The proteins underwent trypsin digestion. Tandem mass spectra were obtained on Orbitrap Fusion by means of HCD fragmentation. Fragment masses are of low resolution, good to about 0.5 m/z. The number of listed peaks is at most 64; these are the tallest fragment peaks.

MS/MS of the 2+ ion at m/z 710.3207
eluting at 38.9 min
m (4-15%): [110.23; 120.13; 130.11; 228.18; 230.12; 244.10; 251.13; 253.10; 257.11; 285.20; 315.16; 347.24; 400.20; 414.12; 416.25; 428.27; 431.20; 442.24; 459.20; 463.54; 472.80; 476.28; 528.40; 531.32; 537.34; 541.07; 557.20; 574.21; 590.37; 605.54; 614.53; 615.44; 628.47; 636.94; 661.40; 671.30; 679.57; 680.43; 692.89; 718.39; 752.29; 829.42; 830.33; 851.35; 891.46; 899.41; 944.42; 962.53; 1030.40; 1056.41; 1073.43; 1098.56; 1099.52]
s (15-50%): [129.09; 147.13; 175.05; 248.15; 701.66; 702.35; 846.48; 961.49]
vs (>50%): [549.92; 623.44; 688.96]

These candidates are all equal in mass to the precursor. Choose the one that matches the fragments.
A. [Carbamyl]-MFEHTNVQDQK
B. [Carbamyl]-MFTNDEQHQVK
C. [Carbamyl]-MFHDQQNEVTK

Answer: C, [Carbamyl]-MFHDQQNEVTK.

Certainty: good, 90%
Fragment annotation: 147.13: y1, 248.15: y2, 347.24: y3, 476.28: y4, 590.37: y5, 718.39: y6, 846.48: y7, 961.49: y8, 1098.56: y9, 549.92: y9(2+), 623.44: y10(2+), 175.05: b1, 459.20: b3, 574.21: b4, 702.35: b5, 944.42: b7, 1073.43: b8, 537.34: b8(2+), 129.09: y1-H2O, 230.12: y2-H2O, 829.42: y7-NH3, 614.53: y10-H2O(2+), 557.20: b4-NH3, 1056.41: b8-NH3, 431.20: a3, 701.66: precursor-H2O(2+), 110.23: immonium H, 120.13: immonium F, 962.53: y8 13C, 1099.52: y9 13C